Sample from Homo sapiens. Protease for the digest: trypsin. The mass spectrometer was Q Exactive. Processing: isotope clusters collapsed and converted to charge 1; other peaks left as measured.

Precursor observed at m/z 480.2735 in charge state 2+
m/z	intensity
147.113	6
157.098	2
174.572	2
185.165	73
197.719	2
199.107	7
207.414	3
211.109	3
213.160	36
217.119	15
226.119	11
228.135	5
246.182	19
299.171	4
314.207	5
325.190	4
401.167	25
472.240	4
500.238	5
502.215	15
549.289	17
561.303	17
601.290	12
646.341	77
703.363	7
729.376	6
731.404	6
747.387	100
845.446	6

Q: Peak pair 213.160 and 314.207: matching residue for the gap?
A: The two peaks differ by 101.047; this matches threonine (T), residue mass 101.048.

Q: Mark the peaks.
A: 147.113 is y1 +K, 246.182 is y2 +V, 549.289 is y5 +STD, 646.341 is y6 +P, 747.387 is y7 +T, 213.160 is b2 +VI, 314.207 is b3 +T, 729.376 is y7-H2O, 185.165 is a2, 199.107 is internal TP, 401.167 is internal PSTD, 500.238 is internal PSTDV

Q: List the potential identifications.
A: VITPSTDVK
Confidence in the match: 0.99

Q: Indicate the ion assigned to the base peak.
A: The peak at m/z 747.387 is the ion y7, which here means the last 7 residues (TPSTDVK), charge 1+.